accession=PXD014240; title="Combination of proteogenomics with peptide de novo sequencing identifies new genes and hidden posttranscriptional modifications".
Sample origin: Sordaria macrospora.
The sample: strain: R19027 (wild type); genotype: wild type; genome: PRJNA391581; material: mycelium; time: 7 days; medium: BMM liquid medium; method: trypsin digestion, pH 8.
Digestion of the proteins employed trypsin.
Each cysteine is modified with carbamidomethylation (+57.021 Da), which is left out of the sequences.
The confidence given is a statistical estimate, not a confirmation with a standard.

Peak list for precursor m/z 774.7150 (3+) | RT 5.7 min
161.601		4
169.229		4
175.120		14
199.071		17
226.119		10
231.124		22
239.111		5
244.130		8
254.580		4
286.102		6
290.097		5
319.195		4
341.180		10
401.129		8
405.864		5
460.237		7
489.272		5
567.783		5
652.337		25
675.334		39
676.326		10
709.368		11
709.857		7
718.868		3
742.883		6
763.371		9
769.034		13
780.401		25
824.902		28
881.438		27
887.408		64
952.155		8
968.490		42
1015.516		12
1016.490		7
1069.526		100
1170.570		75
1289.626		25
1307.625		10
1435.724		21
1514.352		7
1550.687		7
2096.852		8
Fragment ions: 175.120 = y1 +R, 489.272 = y4 +SNL, 652.337 = y5 +Y, 780.401 = y6 +Q, 881.438 = y7 +T, 968.490 = y8 +S, 1069.526 = y9 +T, 1170.570 = y10 +T, 1307.625 = y11 +H, 1435.724 = y12 +K, 675.334 = b6, 887.408 = b8 +PD, 1015.516 = b9 +K, 763.371 = y6-17, 1289.626 = y11-18, 709.368 = y12-18(2+), 709.857 = y12-17(2+), 199.071 = b2-18, 286.102 = b3-18, 401.129 = b4-18, 567.783 = b10-18(2+), 769.034 = precursor-17(3+), 239.111 = internal HT, 244.130 = internal DK, 290.097 = internal SSD, 341.180 = internal KPD
Rank 1: [Acetyl]-SSSDKKPDKHTTSTQYSNLR
Confidence in the match: 99%
Modifications: acetylation on the N-terminus
Calculated monoisotopic mass: 2321.1248 Da
Cleavages seen: 11 of 19
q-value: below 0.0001
Source protein: DUF1264-domain-containing protein (SMACR_07746, A0A8S8ZQW5)
Taxon: Sordaria macrospora